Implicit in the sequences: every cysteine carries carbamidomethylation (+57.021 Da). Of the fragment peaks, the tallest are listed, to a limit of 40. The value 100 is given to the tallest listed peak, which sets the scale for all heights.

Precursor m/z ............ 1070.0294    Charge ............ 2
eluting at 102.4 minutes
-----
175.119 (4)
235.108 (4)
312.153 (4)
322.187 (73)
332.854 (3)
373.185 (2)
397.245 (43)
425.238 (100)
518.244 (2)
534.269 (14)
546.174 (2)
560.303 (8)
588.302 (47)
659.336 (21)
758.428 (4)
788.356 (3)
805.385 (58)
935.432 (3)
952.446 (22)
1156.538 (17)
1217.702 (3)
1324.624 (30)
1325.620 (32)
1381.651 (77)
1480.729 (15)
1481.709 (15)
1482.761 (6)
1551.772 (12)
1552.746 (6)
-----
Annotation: b4 = 425.238; y13 = 1381.651; y2 = 322.187; y7 = 805.385; b5 = 588.302; a4 = 397.245; y12+i = 1325.620; y12 = 1324.624; y8 = 952.446; b6 = 659.336; y10 = 1156.538; y14 = 1480.729; y4 = 534.269; y15 = 1551.772; a5 = 560.303; b3 = 312.153; int. YA = 235.108; y1 = 175.119; y7-NH3 = 788.356; y8-NH3 = 935.432; int. PAGF = 373.185
Putative peptide: [-17.0265]-QSLLYAVGPAGFFPSSPDFR
Posterior probability: 99%
Modified residues: cyclisation to pyroglutamate on the N-terminus
Chemical formula: C102H143N23O28
Calculated monoisotopic mass: 2138.0473 Da
Share of listed intensity explained: 94%
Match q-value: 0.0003
Precursor neutral mass: 2138.044 Da

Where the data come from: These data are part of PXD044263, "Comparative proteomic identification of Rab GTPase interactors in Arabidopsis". The sample comes from Arabidopsis thaliana. Proteolysis: trypsin. Mass spectrometer used: Q Exactive.